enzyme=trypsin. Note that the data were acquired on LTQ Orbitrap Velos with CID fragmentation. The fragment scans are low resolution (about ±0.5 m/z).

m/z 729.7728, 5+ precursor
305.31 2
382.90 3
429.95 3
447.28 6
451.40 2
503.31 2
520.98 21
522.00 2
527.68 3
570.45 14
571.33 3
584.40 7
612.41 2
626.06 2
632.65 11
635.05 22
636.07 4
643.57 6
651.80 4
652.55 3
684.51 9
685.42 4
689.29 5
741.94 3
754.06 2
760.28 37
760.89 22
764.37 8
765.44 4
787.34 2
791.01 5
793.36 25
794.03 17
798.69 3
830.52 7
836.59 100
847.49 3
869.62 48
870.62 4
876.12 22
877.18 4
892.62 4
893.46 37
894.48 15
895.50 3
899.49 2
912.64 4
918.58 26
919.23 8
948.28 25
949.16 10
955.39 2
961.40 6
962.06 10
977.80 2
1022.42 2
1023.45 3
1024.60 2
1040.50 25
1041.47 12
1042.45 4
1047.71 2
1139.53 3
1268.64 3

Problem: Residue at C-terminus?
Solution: Arginine, written R.

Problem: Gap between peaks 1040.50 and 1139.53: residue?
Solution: The gap comes to 99.03. The residue that fits is valine (V), residue mass 99.07.

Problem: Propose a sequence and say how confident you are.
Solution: [+304.2054]-SENEEFVEVGRLGPSDYFGEIALLM[+15.9949]NRPR
Match confidence: 99%
Close rivals: none close

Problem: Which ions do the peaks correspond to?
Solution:
- 503.31: b2-H2O
- 520.98: b6++
- 570.45: b7++
- 632.65: y16+++
- 635.05: b8++
- 684.51: b9++
- 689.29: y5
- 760.28: y20+++
- 764.37: b4
- 765.44: b4 iso1
- 791.01: b11++
- 793.36: y21+++
- 836.59: y22+++
- 876.12: b13++
- 893.46: b5
- 894.48: b5 iso1
- 899.49: y15++
- 918.58: y24+++
- 948.28: y16++
- 1022.42: b6-H2O
- 1023.45: b6-NH3
- 1024.60: b6-NH3 iso1
- 1040.50: b6
- 1041.47: b6 iso1
- 1139.53: b7

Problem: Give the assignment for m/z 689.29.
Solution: Assignment for m/z 689.29: y5, i.e. the last 5 residues (MNRPR), charge 1+.